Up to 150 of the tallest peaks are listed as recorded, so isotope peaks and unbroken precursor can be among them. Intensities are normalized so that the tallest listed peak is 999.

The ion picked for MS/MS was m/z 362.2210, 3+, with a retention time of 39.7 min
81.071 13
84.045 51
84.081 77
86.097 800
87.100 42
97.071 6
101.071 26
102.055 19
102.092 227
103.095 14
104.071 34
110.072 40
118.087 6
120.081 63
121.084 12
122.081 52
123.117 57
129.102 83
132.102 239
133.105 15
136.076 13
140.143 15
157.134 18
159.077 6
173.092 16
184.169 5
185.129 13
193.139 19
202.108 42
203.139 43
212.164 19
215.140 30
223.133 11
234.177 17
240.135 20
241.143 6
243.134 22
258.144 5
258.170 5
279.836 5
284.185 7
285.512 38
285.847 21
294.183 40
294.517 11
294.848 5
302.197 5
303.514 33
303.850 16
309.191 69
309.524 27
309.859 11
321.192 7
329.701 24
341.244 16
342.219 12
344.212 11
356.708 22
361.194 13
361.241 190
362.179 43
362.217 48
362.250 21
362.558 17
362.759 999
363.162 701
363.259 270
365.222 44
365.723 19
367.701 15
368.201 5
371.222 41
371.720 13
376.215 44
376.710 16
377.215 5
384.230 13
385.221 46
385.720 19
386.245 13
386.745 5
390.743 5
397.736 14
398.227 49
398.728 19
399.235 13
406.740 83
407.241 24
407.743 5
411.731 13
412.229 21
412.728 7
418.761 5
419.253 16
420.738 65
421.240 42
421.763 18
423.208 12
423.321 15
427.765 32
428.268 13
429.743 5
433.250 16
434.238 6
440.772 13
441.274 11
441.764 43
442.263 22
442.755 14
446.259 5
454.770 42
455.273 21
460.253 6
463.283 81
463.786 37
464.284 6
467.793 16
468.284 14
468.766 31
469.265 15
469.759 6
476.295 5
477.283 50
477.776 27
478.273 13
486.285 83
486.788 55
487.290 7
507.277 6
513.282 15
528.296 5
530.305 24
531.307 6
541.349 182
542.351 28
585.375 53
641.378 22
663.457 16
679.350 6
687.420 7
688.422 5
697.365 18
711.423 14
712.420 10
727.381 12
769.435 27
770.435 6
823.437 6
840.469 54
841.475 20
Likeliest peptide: IERNKQLAL [99%]
Modified residues: none; Elemental formula: C47H85N15O14; Precursor error: +1.0 ppm; Intensity explained: 29%; Protein's organism: Homo sapiens; Measured neutral mass: 1083.641 Da
Matched peaks:
84.05 Imm-E-H2O
84.08 Imm-K-NH3
86.10 Imm-L/I
87.10 Imm-L/I M+1
101.07 Imm-Q
102.06 Imm-E
132.10 y1
133.11 y1 M+1
185.13 y2-H2O
203.14 y2
215.14 a2
243.13 b2
321.19 b5++
376.22 b6-H2O++
376.71 b6-NH3++
377.22 b6-NH3++ M+1
385.22 b6++
385.72 b6++ M+1
421.76 y7++
433.25 b7-NH3++
441.76 b7++
442.26 b7++ M+1
468.28 b8-H2O++
468.77 b8-NH3++
469.27 b8-NH3++ M+1
477.28 b8++
477.78 y8-NH3++
478.27 y8-NH3++ M+1
486.29 y8++
486.79 y8++ M+1
487.29 y8++ M+2
513.28 b4
641.38 b5
769.44 b6
770.44 b6 M+1

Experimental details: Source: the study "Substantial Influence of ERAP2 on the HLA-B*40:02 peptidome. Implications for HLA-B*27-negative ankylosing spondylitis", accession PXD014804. organism=Homo sapiens. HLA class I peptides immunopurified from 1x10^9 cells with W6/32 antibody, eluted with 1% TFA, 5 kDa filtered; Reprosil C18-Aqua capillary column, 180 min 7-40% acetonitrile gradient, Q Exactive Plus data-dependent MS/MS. Conditions of this sample: strain: HMy2.C1R transfected with HLA-B*40:02; material: B lymphoblastoid cells; extract: HLA class I-bound peptides (W6/32 immunoaffinity, acid elution). Prep note: protease digestion skipped. These are HCD spectra.